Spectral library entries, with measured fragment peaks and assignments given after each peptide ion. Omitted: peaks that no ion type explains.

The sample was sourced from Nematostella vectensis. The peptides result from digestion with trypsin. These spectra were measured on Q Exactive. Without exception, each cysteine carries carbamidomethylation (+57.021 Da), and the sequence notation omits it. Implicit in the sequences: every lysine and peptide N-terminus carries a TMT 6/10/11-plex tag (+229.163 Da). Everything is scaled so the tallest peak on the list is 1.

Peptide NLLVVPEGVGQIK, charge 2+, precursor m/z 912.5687
101.071[0.02] imm(Q)
227.101[0.02] internal-PE
230.169[0.58] cleaved tag
284.122[0.02] internal-PEG
316.217[0.05] a1+
344.211[0.31] b1+
376.274[0.35] y1+
383.192[0.03] internal-VPEG
429.300[0.12] a2+
457.295[0.43] b2+
489.357[0.14] y2+
528.814[0.02] y8++
542.382[0.06] a3+
568.268[0.03] internal-PEGVGQ
570.379[0.68] b3+
617.415[0.05] y3+
641.450[0.04] a4+
652.418[0.04] b4-NH3+
669.446[0.83] b4+
674.436[0.21] y4+
740.518[0.04] a5+
768.514[0.46] b5+
773.497[0.03] y5+
830.526[0.20] y6+
904.060[0.07] parent-NH3++
959.561[0.05] y7+
994.602[0.04] b7+
1038.605[0.03] y8-H2O+
1056.619[1.00] y8+
1150.692[0.03] b9+
1155.689[0.29] y9+
1254.758[0.13] y10+
1335.770[0.02] b11+
1367.843[0.06] y11+
1480.910[0.03] y12+
Reliability: firm

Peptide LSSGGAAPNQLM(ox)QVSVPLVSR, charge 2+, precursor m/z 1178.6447
175.119[0.33] y1+
230.169[0.91] cleaved tag
262.150[0.14] y2+
315.258[0.26] a1+
340.160[0.09] internal-PNQ
343.253[0.48] b1+
361.219[0.06] y3+
430.284[0.27] b2+
489.321[0.11] a3+
517.316[0.16] b3+
554.327[0.10] y5-NH3+
571.354[0.80] y5+
574.336[0.09] b4+
631.359[0.23] b5+
670.422[0.12] y6+
674.401[0.19] a6+
702.395[0.66] b6+
745.438[0.17] a7+
757.454[0.32] y7+
773.432[1.00] b7+
856.521[0.13] y8+
984.579[0.11] y9+
1067.615[0.18] y10-CH4SO+
1112.584[0.16] b10+
1180.701[0.11] y11-CH4SO+
1197.674[0.07] a11+
1225.672[0.19] b11+
1308.713[0.10] b12-CH4SO+
1436.759[0.08] b13-CH4SO+
1519.852[0.81] y14-CH4SO+
1535.835[0.10] b14-CH4SO+
1583.849[0.15] y14+
1590.890[0.19] y15-CH4SO+
1622.861[0.07] b15-CH4SO+
1661.922[0.06] y16-CH4SO+
1721.932[0.10] b16-CH4SO+
1775.972[0.10] y18-CH4SO+
1863.000[0.11] y19-CH4SO+
1950.035[0.28] y20-CH4SO+
Reliability: firm

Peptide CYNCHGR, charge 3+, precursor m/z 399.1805
110.071[0.78] imm(H)
112.087[0.09] imm(R-NH3)
133.042[0.40] imm(C(cam))
136.075[1.00] imm(Y)
158.091[0.12] y1-NH3+
175.118[0.30] y1+
215.113[0.11] y2-NH3+
230.169[0.22] cleaved tag
232.139[0.99] y2+
298.095[0.09] internal-CH
352.171[0.08] y3-NH3+
362.204[0.33] a1+
369.198[0.76] y3+
390.199[0.95] b1+
512.201[0.19] y4-NH3+
525.267[0.27] a2+
529.227[0.35] y4+
553.261[0.32] b2+
626.243[0.07] y5-NH3+
639.309[0.09] a3+
643.269[0.09] y5+
667.304[0.34] b3+
789.306[0.05] y6-NH3+
799.339[0.10] a4+
806.331[0.07] y6+
827.333[0.04] b4+
Reliability: firm